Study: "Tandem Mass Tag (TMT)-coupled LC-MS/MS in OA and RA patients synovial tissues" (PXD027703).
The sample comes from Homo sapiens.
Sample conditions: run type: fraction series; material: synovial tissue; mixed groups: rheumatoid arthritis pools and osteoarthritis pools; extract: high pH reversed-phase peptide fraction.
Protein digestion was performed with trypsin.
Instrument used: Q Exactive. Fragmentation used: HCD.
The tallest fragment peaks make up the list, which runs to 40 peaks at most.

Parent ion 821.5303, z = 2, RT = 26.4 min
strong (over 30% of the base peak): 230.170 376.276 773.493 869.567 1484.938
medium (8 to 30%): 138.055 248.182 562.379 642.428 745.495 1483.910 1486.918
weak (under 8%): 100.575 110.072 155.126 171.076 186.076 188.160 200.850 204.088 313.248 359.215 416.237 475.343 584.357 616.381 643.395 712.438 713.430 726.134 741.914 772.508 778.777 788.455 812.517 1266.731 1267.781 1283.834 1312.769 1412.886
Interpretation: [TMT6plex]-EGK[TMT6plex]PPISVK[TMT6plex]
Conf.: 0.99
Other possibilities: none
Modified residues: a TMT 6/10/11-plex tag on the N-terminus, a TMT 6/10/11-plex tag on K3 and a TMT 6/10/11-plex tag on K9; Molecular formula: C67[13C]12H135N14[15N]3O19; Monoisotopic mass: 1641.0434 Da; Precursor mass error: +1.6 ppm; Matched intensity: 59%; Backbone bonds with an ion: 7 of 8; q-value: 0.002; Order not fixed by the main ion series: P5-I6
Matched peaks:
230.170 → whole tag
869.567 → y6
773.493 → b3
376.276 → y1
745.495 → a3
562.379 → y3
642.428 → y8^2
475.343 → y2
1283.834 → y8
359.215 → b1
772.508 → y5
416.237 → b2
812.517 → parent-H2O^2
584.357 → b7^2